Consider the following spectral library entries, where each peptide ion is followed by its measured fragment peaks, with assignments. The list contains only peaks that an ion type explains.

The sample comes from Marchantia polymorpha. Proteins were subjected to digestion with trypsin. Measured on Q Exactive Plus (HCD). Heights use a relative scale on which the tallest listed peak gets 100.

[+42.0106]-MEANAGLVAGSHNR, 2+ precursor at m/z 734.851
mz[102.055]=22 [Imm-E];
mz[104.053]=7 [Imm-M];
mz[146.063]=19 [a1];
mz[174.058]=38 [b1];
mz[175.119]=20 [y1];
mz[186.087]=9 [internal AN];
mz[198.086]=8 [internal AGS-H2O];
mz[216.098]=5 [internal AGS];
mz[243.108]=8 [internal NAG];
mz[289.161]=10 [y2];
mz[297.119]=18 [internal EAN-H2O];
mz[303.100]=76 [b2];
mz[315.129]=23 [internal EAN];
mz[374.137]=44 [b3];
mz[426.220]=7 [y3];
mz[488.179]=25 [b4];
mz[491.266]=7 [y10 2+];
mz[513.252]=9 [y4];
mz[541.207]=8 [b5-H2O];
mz[548.286]=12 [y11 2+];
mz[559.217]=54 [b5];
mz[570.272]=53 [y5];
mz[583.804]=10 [y12 2+];
mz[599.212]=13 [b6-NH3];
mz[616.237]=40 [b6];
mz[624.286]=5 [y6-NH3];
mz[641.309]=91 [y6];
mz[648.324]=10 [y13 2+];
mz[712.296]=7 [b7-NH3];
mz[725.842]=8 [precursor-H2O 2+];
mz[726.340]=30 [precursor-NH3 2+];
mz[729.323]=8 [b7];
mz[740.377]=81 [y7];
mz[853.461]=25 [y8];
mz[910.483]=100 [y9];
mz[981.517]=47 [y10];
mz[1078.535]=6 [y11-NH3];
mz[1095.563]=40 [y11];
mz[1166.601]=11 [y12]
ID confidence: 99%

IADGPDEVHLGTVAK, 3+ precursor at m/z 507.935
mz[127.087]=9 [internal GP-CO];
mz[129.102]=29 [y1-H2O];
mz[130.086]=17 [y1-NH3];
mz[143.118]=13 [internal LG-CO];
mz[147.112]=35 [y1];
mz[155.081]=11 [internal GP];
mz[157.133]=100 [a2];
mz[171.112]=14 [internal LG];
mz[185.128]=86 [b2];
mz[200.139]=9 [y2-H2O];
mz[213.087]=8 [internal PD];
mz[218.150]=27 [y2];
mz[270.107]=9 [internal DGP];
mz[342.128]=7 [internal PDE];
mz[475.292]=27 [y5];
mz[583.313]=48 [y11 2+];
mz[588.370]=16 [y6];
mz[611.825]=79 [y12 2+];
mz[660.331]=8 [y13-H2O 2+];
mz[660.832]=10 [y13-H2O 2+ 13C];
mz[669.336]=46 [y13 2+];
mz[695.850]=14 [y14-H2O 2+];
mz[704.855]=29 [y14 2+];
mz[725.429]=43 [y7];
mz[824.501]=18 [y8];
mz[916.414]=14 [b9-H2O];
mz[953.541]=9 [y9];
mz[1068.571]=11 [y10]
ID confidence: 99%

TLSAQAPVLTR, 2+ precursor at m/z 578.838
mz[101.071]=12 [Imm-Q];
mz[175.119]=9 [y1];
mz[187.144]=100 [a2];
mz[200.102]=4 [internal AQ];
mz[201.123]=4 [internal LS];
mz[215.138]=38 [b2];
mz[276.167]=4 [y2];
mz[284.160]=9 [b3-H2O];
mz[287.134]=8 [internal SAQ];
mz[293.188]=3 [y5 2+];
mz[302.170]=8 [b3];
mz[355.196]=7 [b4-H2O];
mz[358.171]=4 [internal SAQA];
mz[383.731]=5 [y7-H2O 2+];
mz[389.250]=3 [y3];
mz[483.257]=3 [b5-H2O];
mz[554.292]=3 [b6-H2O];
mz[569.835]=3 [precursor-H2O 2+];
mz[585.371]=51 [y5];
mz[656.407]=38 [y6];
mz[767.441]=5 [y7-NH3];
mz[784.466]=30 [y7];
mz[855.503]=21 [y8];
mz[924.530]=3 [y9-H2O];
mz[925.509]=3 [y9-NH3];
mz[942.534]=82 [y9]
ID confidence: 99%

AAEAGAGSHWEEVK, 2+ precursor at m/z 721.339
mz[102.055]=25 [Imm-E];
mz[115.087]=41 [a2];
mz[129.102]=24 [y1-H2O];
mz[130.086]=14 [y1-NH3];
mz[143.081]=89 [b2];
mz[147.113]=41 [y1];
mz[173.092]=7 [internal AE-CO];
mz[201.086]=24 [internal AE];
mz[246.180]=41 [y2];
mz[272.123]=69 [b3];
mz[329.145]=5 [internal AEAG];
mz[343.159]=17 [b4];
mz[357.216]=6 [y3-H2O];
mz[375.221]=7 [y3];
mz[382.172]=7 [b5-H2O];
mz[400.180]=17 [b5];
mz[471.216]=9 [b6];
mz[486.233]=10 [y8 2+];
mz[504.264]=14 [y4];
mz[521.747]=9 [y9 2+];
mz[550.261]=36 [y10 2+];
mz[585.779]=64 [y11 2+];
mz[641.293]=32 [y12-H2O 2+];
mz[650.299]=46 [y12 2+];
mz[685.817]=29 [y13 2+];
mz[690.345]=19 [y5];
mz[712.329]=19 [precursor-H2O 2+];
mz[724.339]=5 [a9];
mz[752.329]=11 [b9];
mz[827.401]=16 [y6];
mz[914.425]=16 [y7];
mz[938.398]=8 [b10];
mz[971.452]=61 [y8];
mz[1042.488]=29 [y9];
mz[1067.449]=12 [b11];
mz[1099.512]=100 [y10];
mz[1170.549]=49 [y11];
mz[1196.492]=29 [b12];
mz[1295.561]=19 [b13]
ID confidence: 99%